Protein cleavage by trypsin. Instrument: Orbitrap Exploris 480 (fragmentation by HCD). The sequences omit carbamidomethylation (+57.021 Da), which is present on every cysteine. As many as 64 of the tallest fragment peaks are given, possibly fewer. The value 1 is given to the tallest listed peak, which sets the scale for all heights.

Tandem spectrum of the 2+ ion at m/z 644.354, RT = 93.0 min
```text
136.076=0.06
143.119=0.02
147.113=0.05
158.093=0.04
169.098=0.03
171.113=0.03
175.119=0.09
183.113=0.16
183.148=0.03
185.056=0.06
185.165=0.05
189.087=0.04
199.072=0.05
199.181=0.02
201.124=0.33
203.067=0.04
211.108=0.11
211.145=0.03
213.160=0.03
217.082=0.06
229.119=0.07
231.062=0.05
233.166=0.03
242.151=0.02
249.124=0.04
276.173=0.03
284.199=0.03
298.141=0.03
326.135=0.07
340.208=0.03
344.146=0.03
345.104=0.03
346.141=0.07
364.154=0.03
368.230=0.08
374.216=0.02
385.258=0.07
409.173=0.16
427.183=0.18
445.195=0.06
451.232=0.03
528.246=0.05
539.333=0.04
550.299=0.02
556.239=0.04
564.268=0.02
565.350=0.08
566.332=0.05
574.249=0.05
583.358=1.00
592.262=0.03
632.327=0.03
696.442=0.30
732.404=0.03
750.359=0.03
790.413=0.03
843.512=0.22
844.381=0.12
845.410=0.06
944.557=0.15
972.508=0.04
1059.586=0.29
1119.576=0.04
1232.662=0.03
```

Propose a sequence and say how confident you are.
1. EVDTFIPTPIR (almost certain)

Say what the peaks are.
175.119,y1
385.258,y3
583.358,y5
696.442,y6
843.512,y7
944.557,y8
1059.586,y9
229.119,b2
344.146,b3
445.195,b4
592.262,b5
158.093,y1-NH3
368.230,y3-NH3
565.350,y5-H2O
566.332,y5-NH3
340.208,y6-NH3(2+)
211.108,b2-H2O
326.135,b3-H2O
427.183,b4-H2O
574.249,b5-H2O
201.124,a2
564.268,a5
189.087,internal DT-CO
199.072,internal DT-H2O
211.145,internal IP
217.082,internal DT
249.124,internal TF
346.141,internal DTF-H2O
364.154,internal DTF

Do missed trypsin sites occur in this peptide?
Missed sites: 0.

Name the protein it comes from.
Elongation factor Tu (692807, Q2F6A6), residues 243 to 253.

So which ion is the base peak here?
The peak at m/z 583.358 comes from y5, that is, the last 5 residues (PTPIR), charge 1+.